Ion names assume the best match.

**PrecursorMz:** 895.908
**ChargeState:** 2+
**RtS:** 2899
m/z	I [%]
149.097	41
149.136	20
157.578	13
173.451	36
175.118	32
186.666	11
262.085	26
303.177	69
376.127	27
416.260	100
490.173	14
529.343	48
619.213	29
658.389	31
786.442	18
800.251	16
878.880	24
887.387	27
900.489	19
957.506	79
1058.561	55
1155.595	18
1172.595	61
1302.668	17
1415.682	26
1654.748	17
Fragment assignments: [(175.118, "y1"), (262.085, "b2"), (303.177, "y2"), (376.127, "b3"), (416.260, "y3"), (490.173, "b4"), (529.343, "y4"), (619.213, "b5"), (658.389, "y5"), (786.442, "y6"), (887.387, "parent-17^2"), (900.489, "y7"), (957.506, "y8"), (1058.561, "y9"), (1172.595, "y10"), (1415.682, "y12")]
Interpretation: M[+15.9949]NNNENTGNQEIIQR, 99%
PTMs: oxidation on M1
Formula: C69H115N25O29S
Taxon: Enterocloster hominis
Measured neutral mass: 1789.801 Da

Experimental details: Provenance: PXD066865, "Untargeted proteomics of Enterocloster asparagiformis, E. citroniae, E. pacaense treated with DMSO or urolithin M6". Recorded for this sample: material: cell lysate; treatment: vehicle (DMSO); time: 4 h. Protease used: trypsin. The mass spectrometer was Orbitrap Fusion.